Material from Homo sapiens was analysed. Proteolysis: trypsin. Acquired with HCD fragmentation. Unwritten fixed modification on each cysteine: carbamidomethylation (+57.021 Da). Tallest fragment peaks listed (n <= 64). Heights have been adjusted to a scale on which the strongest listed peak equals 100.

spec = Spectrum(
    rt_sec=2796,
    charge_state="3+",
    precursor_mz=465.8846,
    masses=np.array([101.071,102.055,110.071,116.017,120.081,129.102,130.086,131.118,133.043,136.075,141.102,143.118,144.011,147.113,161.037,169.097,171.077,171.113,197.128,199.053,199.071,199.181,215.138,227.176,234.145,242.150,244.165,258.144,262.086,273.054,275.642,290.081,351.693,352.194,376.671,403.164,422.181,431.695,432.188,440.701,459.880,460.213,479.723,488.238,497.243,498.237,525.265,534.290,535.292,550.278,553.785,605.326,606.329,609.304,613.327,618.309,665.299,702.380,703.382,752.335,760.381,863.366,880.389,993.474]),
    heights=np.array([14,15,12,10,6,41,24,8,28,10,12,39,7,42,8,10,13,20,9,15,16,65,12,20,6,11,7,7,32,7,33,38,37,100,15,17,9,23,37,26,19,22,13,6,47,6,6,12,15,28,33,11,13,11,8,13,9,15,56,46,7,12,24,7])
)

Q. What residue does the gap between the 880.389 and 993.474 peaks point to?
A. Gap of 113.085 observed, consistent with residue mass 113.084 for leucine or isoleucine (L/I).

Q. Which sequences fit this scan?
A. CEILQSDSRCK
Posterior probability: 0.99

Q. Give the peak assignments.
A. y1 at 147.113 | y4 at 550.278 | y4^2+ at 275.642 | y5 at 665.299 | y6 at 752.335 | y6^2+ at 376.671 | y7 at 880.389 | y7^2+ at 440.701 | y8 at 993.474 | y8^2+ at 497.243 | y9^2+ at 553.785 | y10^2+ at 618.309 | b2 at 290.081 | b3 at 403.164 | y1-H2O at 129.102 | y1-NH3 at 130.086 | y7-NH3 at 863.366 | y7-H2O^2+ at 431.695 | y7-NH3^2+ at 432.188 | y8-H2O^2+ at 488.238 | y10-H2O^2+ at 609.304 | b4-H2O at 498.237 | a1 at 133.043 | a2 at 262.086 | precursor-H2O^3+ at 459.880 | precursor-NH3^3+ at 460.213 | int. IL-CO at 199.181 | int. IL at 227.176 | int. LQ at 242.150 | imm Q at 101.071 | imm E at 102.055

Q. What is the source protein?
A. Kelch-like ECH-associated protein 1 (KEAP1, Q14145), residues 288 to 298.